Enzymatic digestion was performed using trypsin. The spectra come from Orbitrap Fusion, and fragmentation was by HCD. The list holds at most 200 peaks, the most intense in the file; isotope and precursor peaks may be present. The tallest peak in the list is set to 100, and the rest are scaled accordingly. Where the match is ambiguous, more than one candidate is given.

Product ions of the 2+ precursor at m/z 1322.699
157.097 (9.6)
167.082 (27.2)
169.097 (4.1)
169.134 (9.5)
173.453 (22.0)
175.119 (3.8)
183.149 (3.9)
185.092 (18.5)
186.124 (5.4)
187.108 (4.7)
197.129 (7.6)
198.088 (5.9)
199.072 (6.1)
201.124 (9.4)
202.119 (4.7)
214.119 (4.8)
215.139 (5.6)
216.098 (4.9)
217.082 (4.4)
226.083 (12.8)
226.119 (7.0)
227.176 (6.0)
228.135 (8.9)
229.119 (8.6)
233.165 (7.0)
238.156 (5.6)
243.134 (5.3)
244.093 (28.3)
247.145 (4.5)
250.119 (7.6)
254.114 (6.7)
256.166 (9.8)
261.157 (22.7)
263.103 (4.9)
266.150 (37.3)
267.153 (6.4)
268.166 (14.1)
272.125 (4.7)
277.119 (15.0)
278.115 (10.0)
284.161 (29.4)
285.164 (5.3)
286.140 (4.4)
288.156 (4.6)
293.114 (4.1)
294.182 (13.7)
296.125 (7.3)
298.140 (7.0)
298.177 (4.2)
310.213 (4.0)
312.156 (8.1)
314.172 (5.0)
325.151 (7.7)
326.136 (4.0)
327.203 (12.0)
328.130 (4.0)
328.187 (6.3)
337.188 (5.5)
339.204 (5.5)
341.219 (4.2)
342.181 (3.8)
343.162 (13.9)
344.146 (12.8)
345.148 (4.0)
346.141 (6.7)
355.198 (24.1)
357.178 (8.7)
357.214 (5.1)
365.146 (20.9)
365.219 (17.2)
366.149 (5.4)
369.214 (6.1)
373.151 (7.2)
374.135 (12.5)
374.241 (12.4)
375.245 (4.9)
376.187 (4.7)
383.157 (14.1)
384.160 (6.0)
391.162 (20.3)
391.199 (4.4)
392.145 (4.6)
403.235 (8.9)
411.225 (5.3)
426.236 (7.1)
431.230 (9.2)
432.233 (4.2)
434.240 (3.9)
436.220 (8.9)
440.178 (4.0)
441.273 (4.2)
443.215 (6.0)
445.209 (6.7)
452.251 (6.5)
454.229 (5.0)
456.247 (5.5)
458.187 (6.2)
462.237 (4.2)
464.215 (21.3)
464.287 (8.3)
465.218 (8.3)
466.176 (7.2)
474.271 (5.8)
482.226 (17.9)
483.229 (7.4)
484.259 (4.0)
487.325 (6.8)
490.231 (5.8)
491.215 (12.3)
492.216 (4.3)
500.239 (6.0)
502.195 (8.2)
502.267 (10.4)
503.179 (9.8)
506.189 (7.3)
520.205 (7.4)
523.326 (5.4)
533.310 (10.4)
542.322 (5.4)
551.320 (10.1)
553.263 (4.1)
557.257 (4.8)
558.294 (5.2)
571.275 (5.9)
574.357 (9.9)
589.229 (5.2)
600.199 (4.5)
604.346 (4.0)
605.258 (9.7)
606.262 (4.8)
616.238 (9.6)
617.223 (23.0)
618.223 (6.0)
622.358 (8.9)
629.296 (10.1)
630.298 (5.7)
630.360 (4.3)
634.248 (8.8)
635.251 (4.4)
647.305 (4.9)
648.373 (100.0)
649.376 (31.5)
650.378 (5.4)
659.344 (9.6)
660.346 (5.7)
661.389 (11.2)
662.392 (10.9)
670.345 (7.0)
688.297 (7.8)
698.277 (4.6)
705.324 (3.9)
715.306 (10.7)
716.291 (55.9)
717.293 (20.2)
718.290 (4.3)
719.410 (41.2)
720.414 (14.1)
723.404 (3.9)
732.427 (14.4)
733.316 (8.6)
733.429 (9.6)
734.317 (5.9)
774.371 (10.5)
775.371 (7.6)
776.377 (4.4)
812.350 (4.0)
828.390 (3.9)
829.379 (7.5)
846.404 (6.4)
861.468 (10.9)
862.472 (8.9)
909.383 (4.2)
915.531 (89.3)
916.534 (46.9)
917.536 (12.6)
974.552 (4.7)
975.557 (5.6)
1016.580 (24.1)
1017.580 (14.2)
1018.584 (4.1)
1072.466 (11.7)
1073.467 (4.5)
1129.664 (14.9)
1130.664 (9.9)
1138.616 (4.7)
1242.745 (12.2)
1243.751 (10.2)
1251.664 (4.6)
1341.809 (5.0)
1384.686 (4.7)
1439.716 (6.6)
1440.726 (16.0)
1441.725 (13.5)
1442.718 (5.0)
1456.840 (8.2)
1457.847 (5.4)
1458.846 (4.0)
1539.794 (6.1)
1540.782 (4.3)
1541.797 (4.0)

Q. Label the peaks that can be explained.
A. 294.182: y2 +FK, 365.219: y3 +A, 464.287: y4 +V, 551.320: y5 +S, 648.373: y6 +P, 719.410: y7 +A, 915.531: y9 +PV, 1016.580: y10 +T, 1129.664: y11 +L, 1242.745: y12 +I, 1341.809: y13 +V, 1456.840: y14 +D, 244.093: b2 +QD, 391.162: b3 +F, 520.205: b4 +E, 634.248: b5 +N, 733.316: b6 +V, 846.404: b7 +L, 533.310: y5-H2O, 630.360: y6-H2O, 226.083: b2-H2O, 373.151: b3-H2O, 374.135: b3-NH3, 502.195: b4-H2O, 503.179: b4-NH3, 616.238: b5-H2O, 617.223: b5-NH3, 715.306: b6-H2O, 716.291: b6-NH3, 828.390: b7-H2O, 829.379: b7-NH3, 1072.466: b9-NH3, 216.098: a2, 705.324: a6, 157.097: int. PS-CO, 167.082: int. PS-H2O, 169.097: int. AP, 169.134: int. PV-CO, 185.092: int. PS, 186.124: int. NV-CO, 187.108: int. SV, 197.129: int. PV, 201.124: int. EV-CO, 214.119: int. NV, 215.139: int. LT, 227.176: int. IL, 228.135: int. LN, 229.119: int. EV, 263.103: int. DF, 266.150: int. PSV-H2O, 268.166: int. PVA, 277.119: int. FE, 284.161: int. PSV, 298.177: int. TPV, 314.172: int. VDV, 325.151: int. ENV-H2O, 326.136: int. EVD-H2O, 327.203: int. NVL, 328.187: int. DVI, 343.162: int. ENV, 344.146: int. EVD, 355.198: int. VAPS, 357.178: int. LNE, 369.214: int. TPVA, 392.145: int. DFE, 441.273: int. DVIL, 443.215: int. EVDV, 452.251: int. PVAPS, 456.247: int. ENVL, 458.187: int. NEVD, 490.231: int. FENV, 502.267: int. PSVAF, 506.189: int. DFEN, 267.153: int. PSV-H2O isotope, 285.164: int. PSV isotope, 345.148: int. EVD isotope, 618.223: b5-NH3 isotope, 635.251: b5 isotope, 649.376: y6 isotope, 650.378: y6 2nd isotope, 717.293: b6-NH3 isotope, 718.290: b6-NH3 2nd isotope, 720.414: y7 isotope, 734.317: b6 isotope, 916.534: y9 isotope, 917.536: y9 2nd isotope, 1017.580: y10 isotope, 1018.584: y10 2nd isotope, 1073.467: b9-NH3 isotope, 1130.664: y11 isotope, 1243.751: y12 isotope, 1457.847: y14 isotope, 1458.846: y14 2nd isotope

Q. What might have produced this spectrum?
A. QDFENVLNEVDVILTPVAPSVAFK
Reliability: 0.99
Likely also present: ESPSVFLDDLVGMNYIEASSLLNK (2+), giving 217.082: b2, 261.157: y2, 374.241: y3, 487.325: y4, 500.239: b5, 574.357: y5, 647.305: b6, 661.389: y6, 732.427: y7, 861.468: y8, 974.552: y9, 1251.664: y11, 1439.716: y13